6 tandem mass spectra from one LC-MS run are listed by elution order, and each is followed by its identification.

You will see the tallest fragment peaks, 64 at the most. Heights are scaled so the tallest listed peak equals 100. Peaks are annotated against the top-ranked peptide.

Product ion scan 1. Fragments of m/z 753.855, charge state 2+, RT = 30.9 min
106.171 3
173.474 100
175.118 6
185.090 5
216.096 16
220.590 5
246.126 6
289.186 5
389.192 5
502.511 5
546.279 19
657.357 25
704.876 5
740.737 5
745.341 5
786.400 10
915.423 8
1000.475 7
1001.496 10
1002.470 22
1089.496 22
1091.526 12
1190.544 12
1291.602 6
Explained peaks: 175.118 is y_1 | 216.096 is b_2 | 657.357 is y_6 | 745.341 is p-NH3++ | 786.400 is y_7 | 915.423 is y_8 | 1002.470 is y_9 | 1089.496 is y_10 | 1190.544 is y_11 | 1291.602 is y_12
Rank 1: TNTTSSEEPLNSAR (99%)
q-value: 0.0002; Source protein: Transmembrane protein 119-like (ROHU_030724, A0A498LY94); Residues: 147-160; Species: Labeo rohita; Observed mass: 1505.695 Da; Residues whose order the peaks leave open: T1-N2, P9-A13

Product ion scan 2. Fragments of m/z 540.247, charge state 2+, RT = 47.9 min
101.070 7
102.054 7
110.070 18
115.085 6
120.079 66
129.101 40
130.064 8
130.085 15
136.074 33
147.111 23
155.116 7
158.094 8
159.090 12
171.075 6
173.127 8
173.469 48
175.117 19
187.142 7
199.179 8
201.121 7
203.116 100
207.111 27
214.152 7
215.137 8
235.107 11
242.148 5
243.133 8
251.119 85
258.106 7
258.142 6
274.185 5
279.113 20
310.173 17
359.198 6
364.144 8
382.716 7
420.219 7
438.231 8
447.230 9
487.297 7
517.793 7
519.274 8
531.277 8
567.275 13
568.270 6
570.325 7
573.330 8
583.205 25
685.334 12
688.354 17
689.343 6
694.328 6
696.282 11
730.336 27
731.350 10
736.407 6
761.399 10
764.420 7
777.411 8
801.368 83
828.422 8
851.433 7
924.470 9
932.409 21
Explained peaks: 101.070 is imm(Q) | 102.054 is imm(E) | 120.079 is imm(F) | 129.101 is y_1-H2O | 130.085 is y_1-NH3 | 136.074 is imm(Y) | 147.111 is y_1 | 251.119 is a_2 | 279.113 is b_2 | 310.173 is y_2 | 364.144 is int. AYE | 420.219 is y_3-H2O | 438.231 is y_3 | 567.275 is y_4 | 730.336 is y_5 | 801.368 is y_6 | 932.409 is y_7
Rank 1: FMAYEQYK (99%)
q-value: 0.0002; Observed mass: 1078.479 Da; Residues whose order the peaks leave open: none

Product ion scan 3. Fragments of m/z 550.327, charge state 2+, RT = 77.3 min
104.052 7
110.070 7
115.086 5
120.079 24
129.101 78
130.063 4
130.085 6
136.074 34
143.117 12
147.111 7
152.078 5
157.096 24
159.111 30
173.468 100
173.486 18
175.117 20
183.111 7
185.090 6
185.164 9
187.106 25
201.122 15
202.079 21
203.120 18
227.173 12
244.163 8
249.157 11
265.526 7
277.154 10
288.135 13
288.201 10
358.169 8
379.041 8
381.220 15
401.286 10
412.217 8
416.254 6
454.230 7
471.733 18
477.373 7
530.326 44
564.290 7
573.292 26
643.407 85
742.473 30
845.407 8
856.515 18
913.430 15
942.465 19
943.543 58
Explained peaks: 129.101 is a_2 | 157.096 is b_2 | 159.111 is int. VS-CO | 175.117 is y_1 | 187.106 is int. VS | 202.079 is int. SN | 227.173 is int. IL | 288.201 is y_2 | 358.169 is b_4 | 401.286 is y_3 | 530.326 is y_4 | 643.407 is y_5 | 742.473 is y_6 | 856.515 is y_7 | 943.543 is y_8
Rank 1: GVSNVLEILR (99%)
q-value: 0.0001; Observed mass: 1098.639 Da; Residues whose order the peaks leave open: G1-V2

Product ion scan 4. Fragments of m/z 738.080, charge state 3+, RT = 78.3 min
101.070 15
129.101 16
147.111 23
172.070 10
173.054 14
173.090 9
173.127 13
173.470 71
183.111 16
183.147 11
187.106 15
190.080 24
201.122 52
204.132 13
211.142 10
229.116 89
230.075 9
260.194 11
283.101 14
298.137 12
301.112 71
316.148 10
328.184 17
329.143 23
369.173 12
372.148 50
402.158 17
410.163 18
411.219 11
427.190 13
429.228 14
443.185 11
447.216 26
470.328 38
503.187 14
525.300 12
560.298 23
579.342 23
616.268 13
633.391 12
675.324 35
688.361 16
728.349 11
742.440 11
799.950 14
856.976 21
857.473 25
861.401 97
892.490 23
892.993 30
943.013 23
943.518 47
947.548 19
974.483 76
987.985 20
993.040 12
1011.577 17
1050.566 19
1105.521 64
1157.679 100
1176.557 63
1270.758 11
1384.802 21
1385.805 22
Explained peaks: 129.101 is y_1-H2O | 147.111 is y_1 | 201.122 is a_2 | 229.116 is b_2 | 260.194 is y_2 | 298.137 is int. DVT-H2O | 316.148 is int. DVT | 328.184 is b_3 | 329.143 is int. NDV | 402.158 is int. TAND | 411.219 is b_4-H2O | 429.228 is b_4 | 443.185 is int. NDVN | 470.328 is y_4 | 525.300 is int. PLGEK | 579.342 is y_10++ | 633.391 is y_5 | 688.361 is int. PLGEKY | 742.440 is y_13++ | 799.950 is y_14++ | 856.976 is y_15++ | 857.473 is y_15++ isotope | 892.490 is y_16++ | 892.993 is y_16++ isotope | 943.013 is y_17++ | 943.518 is y_17++ isotope | 947.548 is y_8 | 1157.679 is y_10 | 1270.758 is y_11 | 1384.802 is y_12 | 1385.805 is y_12 isotope
Rank 1: IDVTANDVNLPLGEKYPLIK (99%)
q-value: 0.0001; Observed mass: 2211.218 Da; Residues whose order the peaks leave open: I1-D2, P11-L12, G13-K15, P17-L18
Apparently also in the isolation window: DGQAMLWDLNEGK (2+), giving 173.054 is b_2 | 204.132 is y_2 | 301.112 is b_3 | 372.148 is b_4 | 447.216 is y_4 | 503.187 is b_5 | 560.298 is y_5 | 616.268 is b_6 | 675.324 is y_6 | 861.401 is y_7 | 974.483 is y_8 | 1105.521 is y_9 | 1176.557 is y_10

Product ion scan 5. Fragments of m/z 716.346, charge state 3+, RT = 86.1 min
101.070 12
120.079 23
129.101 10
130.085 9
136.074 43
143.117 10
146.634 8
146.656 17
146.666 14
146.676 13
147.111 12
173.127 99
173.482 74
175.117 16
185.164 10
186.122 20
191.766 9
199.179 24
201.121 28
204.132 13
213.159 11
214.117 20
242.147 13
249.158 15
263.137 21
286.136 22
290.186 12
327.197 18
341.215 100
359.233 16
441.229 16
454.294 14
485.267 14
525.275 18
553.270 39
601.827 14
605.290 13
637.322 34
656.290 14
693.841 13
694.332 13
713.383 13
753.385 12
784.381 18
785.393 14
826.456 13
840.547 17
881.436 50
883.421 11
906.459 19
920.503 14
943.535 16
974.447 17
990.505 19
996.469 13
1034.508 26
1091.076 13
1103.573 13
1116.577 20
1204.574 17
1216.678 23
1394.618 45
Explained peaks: 120.079 is imm(F) | 136.074 is imm(Y) | 173.127 is a_2 | 175.117 is y_1 | 201.121 is b_2 | 359.233 is y_3 | 441.229 is y_7++ | 637.322 is y_5 | 753.385 is b_8 | 784.381 is y_6 | 881.436 is y_7 | 996.469 is y_8 | 1394.618 is y_11
Rank 1: SLGGTSHLPWDDPFYDIAR (90%)
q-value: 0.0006; Observed mass: 2146.016 Da; Residues whose order the peaks leave open: S1-L2, G3-L8, P9-D11, Y15-D16, I17-A18

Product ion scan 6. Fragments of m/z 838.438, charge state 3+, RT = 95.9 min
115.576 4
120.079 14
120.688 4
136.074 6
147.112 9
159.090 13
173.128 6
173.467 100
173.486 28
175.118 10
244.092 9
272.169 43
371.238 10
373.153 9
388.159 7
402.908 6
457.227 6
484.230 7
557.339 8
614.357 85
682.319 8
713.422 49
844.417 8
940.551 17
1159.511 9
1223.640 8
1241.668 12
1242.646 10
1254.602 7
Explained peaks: 159.090 is imm(W) | 175.118 is y_1 | 244.092 is int. EN | 272.169 is y_2 | 371.238 is y_3 | 388.159 is b_3 | 557.339 is y_5 | 614.357 is y_6 | 713.422 is y_7 | 940.551 is y_9 | 1241.668 is y_12 | 1254.602 is b_11-H2O
Rank 1: WNSLTNQIDSIATENLVGSVVPR (90%)
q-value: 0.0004; Source protein: Regucalcin (ROHU_015590, A0A498NNC6); Residues: 42-64; Species: Labeo rohita; Observed mass: 2512.292 Da; Residues whose order the peaks leave open: W1-S3, L4-I11, A12-E14, N15-L16, S19-V20

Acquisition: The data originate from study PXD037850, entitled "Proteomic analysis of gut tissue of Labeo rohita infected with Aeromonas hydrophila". The sample is from Labeo rohita. Digestion was done with trypsin. Acquired on Orbitrap Fusion with HCD.